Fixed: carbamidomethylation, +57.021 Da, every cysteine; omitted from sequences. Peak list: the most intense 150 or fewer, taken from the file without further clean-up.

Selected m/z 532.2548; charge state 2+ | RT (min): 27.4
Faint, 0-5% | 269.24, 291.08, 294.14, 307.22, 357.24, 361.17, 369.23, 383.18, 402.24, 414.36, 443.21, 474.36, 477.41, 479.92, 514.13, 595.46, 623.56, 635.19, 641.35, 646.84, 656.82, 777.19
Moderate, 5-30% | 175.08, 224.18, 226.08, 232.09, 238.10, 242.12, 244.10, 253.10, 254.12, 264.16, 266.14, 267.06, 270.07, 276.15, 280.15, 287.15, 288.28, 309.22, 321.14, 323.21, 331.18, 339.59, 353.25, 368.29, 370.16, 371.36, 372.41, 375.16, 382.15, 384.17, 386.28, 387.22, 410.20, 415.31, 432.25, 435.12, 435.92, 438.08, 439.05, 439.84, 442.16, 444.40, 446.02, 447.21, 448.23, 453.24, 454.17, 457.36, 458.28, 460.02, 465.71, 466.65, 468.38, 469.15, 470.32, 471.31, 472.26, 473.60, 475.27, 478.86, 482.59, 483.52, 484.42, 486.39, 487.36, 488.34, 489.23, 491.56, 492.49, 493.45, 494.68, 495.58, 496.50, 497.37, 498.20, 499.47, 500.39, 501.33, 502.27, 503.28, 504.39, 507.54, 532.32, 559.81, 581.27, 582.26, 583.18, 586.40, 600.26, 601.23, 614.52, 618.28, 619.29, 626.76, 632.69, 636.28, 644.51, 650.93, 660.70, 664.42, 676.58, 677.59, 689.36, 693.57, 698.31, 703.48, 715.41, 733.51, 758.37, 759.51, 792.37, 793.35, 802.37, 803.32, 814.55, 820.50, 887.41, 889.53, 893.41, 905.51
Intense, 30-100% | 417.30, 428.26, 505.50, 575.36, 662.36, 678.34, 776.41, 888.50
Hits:
#1 GTENSFPSPK, very high, 99%
Error: -3.0 ppm
Intensity explained: 23%
Neutral mass: 1062.495 Da
Fragment assignments: 244.10: y2+; 270.07: b3-H2O+; 331.18: y3+; 384.17: b4-H2O+; 402.24: b4+; 428.26: y4+; 489.23: b5+; 575.36: y5+; 618.28: b6-H2O+; 636.28: b6+; 662.36: y6+; 758.37: y7-H2O+; 776.41: y7+; 802.37: b8-H2O+; 803.32: b8-NH3+; 887.41: y8-H2O+; 905.51: y8+

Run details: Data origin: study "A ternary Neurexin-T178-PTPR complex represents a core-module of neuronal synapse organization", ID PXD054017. Species listed for the study: Mus musculus and Rattus norvegicus. Recorded for this sample: material: brain membrane fraction; treatment: affinity purification with anti-CAC1A; method: Orbitrap Elite, CID top10. Protease: trypsin. Fragmentation by CID. MS2 resolution: low (0.5 m/z tolerance).